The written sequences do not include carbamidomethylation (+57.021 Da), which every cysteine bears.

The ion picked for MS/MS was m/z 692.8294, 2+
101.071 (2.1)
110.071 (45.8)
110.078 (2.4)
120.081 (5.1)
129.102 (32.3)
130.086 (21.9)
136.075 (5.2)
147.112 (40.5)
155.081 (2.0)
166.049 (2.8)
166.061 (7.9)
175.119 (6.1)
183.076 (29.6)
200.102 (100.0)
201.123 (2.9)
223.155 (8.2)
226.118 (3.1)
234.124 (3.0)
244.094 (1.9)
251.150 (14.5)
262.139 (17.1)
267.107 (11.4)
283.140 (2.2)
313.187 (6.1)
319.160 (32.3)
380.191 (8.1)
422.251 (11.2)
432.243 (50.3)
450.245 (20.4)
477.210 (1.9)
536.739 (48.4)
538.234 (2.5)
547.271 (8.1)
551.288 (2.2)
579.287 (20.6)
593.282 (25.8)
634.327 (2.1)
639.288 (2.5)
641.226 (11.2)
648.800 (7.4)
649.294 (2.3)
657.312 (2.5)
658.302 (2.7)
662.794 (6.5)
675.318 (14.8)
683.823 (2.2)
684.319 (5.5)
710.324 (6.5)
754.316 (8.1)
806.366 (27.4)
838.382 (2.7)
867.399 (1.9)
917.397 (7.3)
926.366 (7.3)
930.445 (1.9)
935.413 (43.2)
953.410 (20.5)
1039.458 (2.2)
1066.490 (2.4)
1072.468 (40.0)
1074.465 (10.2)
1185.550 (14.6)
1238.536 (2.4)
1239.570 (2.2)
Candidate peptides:
- AQIHEMQDLGDK	almost certain, 99%
Modifications: none | Molecular formula: C57H93N17O21S | Calculated mass: 1383.6453 Da | Backbone bonds with an ion: 11 of 11 | Protein: Lon protease homolog, mitochondrial (LONP1, P36776) | Residues: 192-203
Peaks accounted for: imm(Q) (101.071); imm(H) (110.071); y1-H2O (129.102); y1-NH3 (130.086); y1 (147.112); b2-NH3 (183.076); b2 (200.102); internal IH-CO (223.155); internal QD (244.094); internal IH (251.150); y2 (262.139); internal HE (267.107); b3 (313.187); y3 (319.160); internal IHE (380.191); a4 (422.251); y4 (432.243); b4 (450.245); b8++ (477.210); y9++ (536.739); y5 (547.271); a5 (551.288); b5 (579.287); y10++ (593.282); y11-NH3++ (648.800); y11++ (657.312); y6-NH3 (658.302); y6 (675.318); precursor-H2O++ (683.823); precursor-NH3++ (684.319); b6 (710.324); y7 (806.366); b7 (838.382); y8-H2O (917.397); y8 (935.413); b8 (953.410); b9 (1066.490); y9 (1072.468); y10 (1185.550); b11 (1238.536)

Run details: The sample originates from Homo sapiens. Experimental condition: strain: K562; treatment: none (nuclear proteome); extract: nuclear extract, FASP digest; method: label-free, SAX fractionation; fraction: SAX pH 8. Peptide fragmentation: HCD.